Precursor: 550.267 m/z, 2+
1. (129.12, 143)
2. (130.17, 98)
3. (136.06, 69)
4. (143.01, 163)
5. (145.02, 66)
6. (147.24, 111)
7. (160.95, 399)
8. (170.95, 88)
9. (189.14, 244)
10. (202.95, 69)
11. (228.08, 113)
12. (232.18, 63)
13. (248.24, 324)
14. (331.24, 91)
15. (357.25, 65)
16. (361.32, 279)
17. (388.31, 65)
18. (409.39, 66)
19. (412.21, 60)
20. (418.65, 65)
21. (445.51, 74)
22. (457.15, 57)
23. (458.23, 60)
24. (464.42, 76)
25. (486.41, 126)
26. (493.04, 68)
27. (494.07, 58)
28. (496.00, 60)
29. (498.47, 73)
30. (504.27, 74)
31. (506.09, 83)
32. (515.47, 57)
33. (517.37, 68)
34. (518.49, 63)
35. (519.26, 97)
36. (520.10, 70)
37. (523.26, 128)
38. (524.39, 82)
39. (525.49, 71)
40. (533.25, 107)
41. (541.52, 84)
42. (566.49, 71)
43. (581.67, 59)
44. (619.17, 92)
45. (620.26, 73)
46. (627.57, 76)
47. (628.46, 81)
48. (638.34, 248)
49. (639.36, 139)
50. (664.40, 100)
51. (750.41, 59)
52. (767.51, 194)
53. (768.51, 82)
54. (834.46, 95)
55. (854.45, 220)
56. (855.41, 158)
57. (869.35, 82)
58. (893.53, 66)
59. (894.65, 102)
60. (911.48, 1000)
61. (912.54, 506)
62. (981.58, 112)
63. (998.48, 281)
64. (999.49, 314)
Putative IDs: {"TSGSENYITK": "99%"}
Mods: none | Calculated mass: 1098.5193 Da | Measured neutral mass: 1098.519 Da
Matched peaks:
1. (129.12, 143) y1-H2O
2. (130.17, 98) ?
3. (136.06, 69) immonium Y
4. (143.01, 163) ?
5. (145.02, 66) ?
6. (147.24, 111) y1
7. (160.95, 399) a2
8. (170.95, 88) ?
9. (189.14, 244) b2
10. (202.95, 69) ?
11. (228.08, 113) b3-H2O
12. (232.18, 63) ?
13. (248.24, 324) y2
14. (331.24, 91) ?
15. (357.25, 65) ?
16. (361.32, 279) y3
17. (388.31, 65) ?
18. (409.39, 66) ?
19. (412.21, 60) ?
20. (418.65, 65) ?
21. (445.51, 74) ?
22. (457.15, 57) ?
23. (458.23, 60) ?
24. (464.42, 76) ?
25. (486.41, 126) ?
26. (493.04, 68) ?
27. (494.07, 58) ?
28. (496.00, 60) ?
29. (498.47, 73) ?
30. (504.27, 74) ?
31. (506.09, 83) ?
32. (515.47, 57) ?
33. (517.37, 68) ?
34. (518.49, 63) ?
35. (519.26, 97) ?
36. (520.10, 70) ?
37. (523.26, 128) ?
38. (524.39, 82) y4
39. (525.49, 71) ?
40. (533.25, 107) ?
41. (541.52, 84) p-H2O^2+
42. (566.49, 71) ?
43. (581.67, 59) ?
44. (619.17, 92) ?
45. (620.26, 73) ?
46. (627.57, 76) ?
47. (628.46, 81) ?
48. (638.34, 248) y5
49. (639.36, 139) ?
50. (664.40, 100) ?
51. (750.41, 59) y6-NH3
52. (767.51, 194) y6
53. (768.51, 82) y6 13C
54. (834.46, 95) b8-H2O
55. (854.45, 220) y7
56. (855.41, 158) ?
57. (869.35, 82) ?
58. (893.53, 66) y8-H2O
59. (894.65, 102) ?
60. (911.48, 1000) y8
61. (912.54, 506) y8 13C
62. (981.58, 112) y9-NH3
63. (998.48, 281) y9
64. (999.49, 314) ?

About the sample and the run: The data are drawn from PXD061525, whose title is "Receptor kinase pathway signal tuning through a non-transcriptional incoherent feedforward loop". Source organism: Arabidopsis thaliana. The study asks how CLE45 peptide signalling through the receptor kinase BAM3 regulates its downstream effector MAKR5 in Arabidopsis vascular development. MAKR5-GFP was immunoprecipitated from wild-type or bam3-2 backgrounds after mock or CLE45 treatment in three experiments (roots, seedlings, VISUAL-assay cotyledons). Interactors and MAKR5 phosphorylation were analysed by LC-MS/MS. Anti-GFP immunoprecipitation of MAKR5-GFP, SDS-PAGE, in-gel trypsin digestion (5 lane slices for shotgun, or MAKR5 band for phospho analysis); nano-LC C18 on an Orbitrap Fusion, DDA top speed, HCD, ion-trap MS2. Sample conditions: treatment: CLE45 peptide; material: roots; dose: 20 nM; time: 3 h treatment; extract: anti-GFP immunoprecipitate, gel lane 15-250 kDa. Enzyme: trypsin. The instrument used was Orbitrap Fusion. Fragment tolerance: 0.5 m/z.